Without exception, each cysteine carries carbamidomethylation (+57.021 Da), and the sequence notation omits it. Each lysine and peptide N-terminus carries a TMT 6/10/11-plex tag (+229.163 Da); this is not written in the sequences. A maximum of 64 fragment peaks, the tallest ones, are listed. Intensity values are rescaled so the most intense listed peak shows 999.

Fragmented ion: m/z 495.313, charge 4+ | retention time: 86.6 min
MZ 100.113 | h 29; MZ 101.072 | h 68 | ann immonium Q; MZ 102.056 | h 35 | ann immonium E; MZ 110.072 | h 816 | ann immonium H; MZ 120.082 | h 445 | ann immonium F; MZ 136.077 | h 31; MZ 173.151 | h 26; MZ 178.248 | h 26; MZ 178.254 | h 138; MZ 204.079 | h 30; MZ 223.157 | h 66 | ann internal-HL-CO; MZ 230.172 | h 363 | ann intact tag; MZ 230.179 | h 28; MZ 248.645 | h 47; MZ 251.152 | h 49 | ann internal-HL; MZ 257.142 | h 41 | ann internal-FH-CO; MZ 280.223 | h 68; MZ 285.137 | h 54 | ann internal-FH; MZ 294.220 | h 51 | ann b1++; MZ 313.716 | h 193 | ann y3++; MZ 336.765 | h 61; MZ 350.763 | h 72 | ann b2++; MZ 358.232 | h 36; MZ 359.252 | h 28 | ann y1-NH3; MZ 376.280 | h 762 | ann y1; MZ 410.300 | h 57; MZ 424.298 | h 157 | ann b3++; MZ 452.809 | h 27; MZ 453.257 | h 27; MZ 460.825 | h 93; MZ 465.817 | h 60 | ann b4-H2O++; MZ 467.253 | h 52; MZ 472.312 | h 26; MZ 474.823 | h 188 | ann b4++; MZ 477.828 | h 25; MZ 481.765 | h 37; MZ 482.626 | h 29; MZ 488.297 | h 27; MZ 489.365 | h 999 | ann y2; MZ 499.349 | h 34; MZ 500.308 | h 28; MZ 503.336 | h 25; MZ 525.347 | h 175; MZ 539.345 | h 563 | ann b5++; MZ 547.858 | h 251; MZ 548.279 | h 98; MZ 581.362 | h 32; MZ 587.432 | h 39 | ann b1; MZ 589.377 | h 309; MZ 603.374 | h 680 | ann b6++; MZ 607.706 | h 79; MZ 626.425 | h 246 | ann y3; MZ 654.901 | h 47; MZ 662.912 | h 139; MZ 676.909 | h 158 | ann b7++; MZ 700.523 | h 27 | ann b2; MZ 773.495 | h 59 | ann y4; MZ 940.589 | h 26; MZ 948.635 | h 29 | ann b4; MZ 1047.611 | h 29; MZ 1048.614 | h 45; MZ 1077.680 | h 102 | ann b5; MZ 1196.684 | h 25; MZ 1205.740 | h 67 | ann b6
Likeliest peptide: KIFTEQFHLK
Confidence: 0.99
Other candidates: none close
PTMs: only the fixed ones | Monoisotopic mass: 1977.2020 Da | Order taken from the database: none

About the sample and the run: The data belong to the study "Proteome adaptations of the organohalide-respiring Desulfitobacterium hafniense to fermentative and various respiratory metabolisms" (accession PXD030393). The sample analysed here came from Desulfitobacterium hafniense DCB-2. Desulfitobacterium hafniense strain DCB-2 was grown in six conditions (pyruvate fermentation and five respiratory combinations of electron donors: pyruvate, lactate, H2; and acceptors: fumarate, the organohalide 3-chloro-4-hydroxyphenylacetate) to identify proteins linked to each energy metabolism. Triplicate cultures (18 samples) were split over two TMT10plex sets with a pooled bridge channel, each set fractionated into 12 OFF-Gel fractions. Sample conditions: strain: DCB-2; material: cells; extract: OFF-Gel peptide fraction; fraction: 11. The digesting enzyme was trypsin. Fragment spectra were generated by HCD and measured on Orbitrap Fusion Lumos.